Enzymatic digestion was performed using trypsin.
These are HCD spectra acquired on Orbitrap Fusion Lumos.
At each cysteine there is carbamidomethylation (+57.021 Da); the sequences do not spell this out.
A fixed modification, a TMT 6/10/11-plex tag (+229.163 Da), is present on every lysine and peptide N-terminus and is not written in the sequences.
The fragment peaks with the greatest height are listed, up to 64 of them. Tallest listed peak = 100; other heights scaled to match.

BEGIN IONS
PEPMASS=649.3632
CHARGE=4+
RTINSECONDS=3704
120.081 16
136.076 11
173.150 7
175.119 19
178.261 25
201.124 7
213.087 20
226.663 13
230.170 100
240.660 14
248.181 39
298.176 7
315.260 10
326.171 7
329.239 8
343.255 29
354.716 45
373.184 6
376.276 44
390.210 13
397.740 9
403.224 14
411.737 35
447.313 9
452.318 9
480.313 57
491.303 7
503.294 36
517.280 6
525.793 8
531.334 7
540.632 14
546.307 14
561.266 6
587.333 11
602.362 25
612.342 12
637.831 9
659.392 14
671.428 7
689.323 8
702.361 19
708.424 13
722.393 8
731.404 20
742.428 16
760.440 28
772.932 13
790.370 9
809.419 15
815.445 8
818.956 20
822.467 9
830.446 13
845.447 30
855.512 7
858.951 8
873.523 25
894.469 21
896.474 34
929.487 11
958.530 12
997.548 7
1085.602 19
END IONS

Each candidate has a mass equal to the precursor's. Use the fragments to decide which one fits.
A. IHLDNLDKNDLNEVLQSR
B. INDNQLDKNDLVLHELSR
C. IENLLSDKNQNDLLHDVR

Best fit: A
The b and y ions that match come to 19 for A, 2 for B and 2 for C.

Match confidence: almost certain
Fragment matches: 175.119 (y1), 390.210 (y3), 503.294 (y4), 602.362 (y5), 731.404 (y6), 845.447 (y7), 958.530 (y8), 772.932 (y11++), 830.446 (y12++), 343.255 (b1), 480.313 (b2), 240.660 (b2++), 708.424 (b4), 354.716 (b4++), 822.467 (b5), 411.737 (b5++), 525.793 (b7++), 818.956 (b10++), 546.307 (b10+++), 373.184 (y3-NH3), 403.224 (b5-NH3++), 517.280 (b7-NH3++), 315.260 (a1), 452.318 (a2), 587.333 (int(DKN)), 702.361 (int(DKND)), 230.170 (whole tag)